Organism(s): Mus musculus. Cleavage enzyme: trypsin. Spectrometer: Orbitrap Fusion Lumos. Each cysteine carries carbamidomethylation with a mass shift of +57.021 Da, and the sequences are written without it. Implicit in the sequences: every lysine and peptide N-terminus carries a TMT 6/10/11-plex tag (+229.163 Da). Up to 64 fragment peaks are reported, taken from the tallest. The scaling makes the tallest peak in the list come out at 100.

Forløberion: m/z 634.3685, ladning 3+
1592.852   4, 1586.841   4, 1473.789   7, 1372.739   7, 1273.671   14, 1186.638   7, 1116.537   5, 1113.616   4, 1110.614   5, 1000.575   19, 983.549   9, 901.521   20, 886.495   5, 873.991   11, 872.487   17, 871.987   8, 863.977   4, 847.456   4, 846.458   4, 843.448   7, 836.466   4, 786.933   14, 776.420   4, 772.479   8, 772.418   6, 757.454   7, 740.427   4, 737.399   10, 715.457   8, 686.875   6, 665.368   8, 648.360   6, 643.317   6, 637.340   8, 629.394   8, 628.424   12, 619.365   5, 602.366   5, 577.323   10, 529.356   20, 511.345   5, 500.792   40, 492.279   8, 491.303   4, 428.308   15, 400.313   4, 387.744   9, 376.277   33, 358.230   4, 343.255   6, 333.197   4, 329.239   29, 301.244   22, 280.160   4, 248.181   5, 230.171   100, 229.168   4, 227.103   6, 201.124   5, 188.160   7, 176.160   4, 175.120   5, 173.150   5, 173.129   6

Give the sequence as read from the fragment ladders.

Taking the precursor at m/z 634.3685 with its charge of 3+, we get a neutral mass of 1900.084 Da.

y ions read from the C-terminal end; the starting point is water plus a proton (19.018):
y1 376.277: +357.259 = K(+229.16)
y? 1000.575: +624.298 = a gap, not read here
y? 1186.638: +186.063 = maybe W, or A + D, or E + G; order not shown
y? 1273.671: +87.033 = S
y? 1372.739: +99.068 = V
y? 1473.789: +101.050 = T
From the end of the y ladder to the whole peptide (MH+): 427.30 = a mass that would fit V + V, after taking off the terminal +229.16

From a start of one proton (1.007), the b ions read from the N-terminal end:
b1 329.239: +328.232 = V with the terminal +229.16
b2 428.308: +99.069 = V
b3 529.356: +101.048 = T
b4 628.424: +99.068 = V
b5 715.457: +87.033 = S
b6 772.479: +57.022 = G
b7 901.521: +129.042 = E

So far the sequence reads VVTVSGE(624.298 Da)K, with masses in place of the unread parts.

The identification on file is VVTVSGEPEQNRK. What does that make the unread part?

624.298: PEQNR, 624.298 by calculation
Peptide mass: 1900.078 Da (calculated).

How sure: 99%
Assigned peaks: intact tag 230.171, y_6²⁺ 500.792, y_1 376.277, b_1 329.239, a_1 301.244, b_3 529.356, b_7 901.521, y_6 1000.575, b_2 428.308, y_9 1273.671, y_12²⁺ 786.933, b_4 628.424, y_11²⁺ 737.399, y_4²⁺ 387.744, y_6-NH3 983.549, b_6 772.479, y_3-NH3 629.394, y_9²⁺ 637.340, y_6-NH3²⁺ 492.279, b_5 715.457, y_8 1186.638, y_4-NH3 757.454, y_11 1473.789, y_10 1372.739, y_10²⁺ 686.875, VT-CO internal 173.129, EP internal 227.103, y_5-NH3 886.495, VT internal 201.124, b_3-H2O 511.345, a_2 400.313